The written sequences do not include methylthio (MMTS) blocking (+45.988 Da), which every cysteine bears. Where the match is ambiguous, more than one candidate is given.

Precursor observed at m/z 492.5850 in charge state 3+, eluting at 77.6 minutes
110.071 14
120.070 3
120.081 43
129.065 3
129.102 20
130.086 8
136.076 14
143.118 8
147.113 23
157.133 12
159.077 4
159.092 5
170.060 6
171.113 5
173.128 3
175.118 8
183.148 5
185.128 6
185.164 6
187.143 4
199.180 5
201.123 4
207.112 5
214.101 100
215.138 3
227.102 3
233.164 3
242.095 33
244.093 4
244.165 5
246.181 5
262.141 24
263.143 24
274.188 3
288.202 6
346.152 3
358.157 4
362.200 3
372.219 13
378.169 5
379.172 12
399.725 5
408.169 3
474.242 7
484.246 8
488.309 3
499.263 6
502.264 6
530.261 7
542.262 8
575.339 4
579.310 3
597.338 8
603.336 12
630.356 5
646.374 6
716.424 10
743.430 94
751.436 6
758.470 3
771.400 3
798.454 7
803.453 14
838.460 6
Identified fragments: 147.11 = y1, 246.18 = y2, 488.31 = y4, 603.34 = y5, 716.42 = y6, 803.45 = y7, 185.13 = b2, 542.26 = b5, 129.10 = y1-H2O, 130.09 = y1-NH3, 157.13 = a2
Possible sequences:
- ALENNMSLDEIVK	0.90
Modifications: none
Elemental formula: C62H106N16O23S
Monoisotopic mass: 1474.7337 Da
Intensity explained: 17%
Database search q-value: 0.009
Observed mass: 1474.733 Da

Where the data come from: Taxonomy: Rattus norvegicus. Conditions of this sample: strain: BXH6 recombinant inbred; material: liver; genotype: wild type. Enzymatic digestion was performed using trypsin. Spectra from Orbitrap Exploris 480, fragmentation method HCD.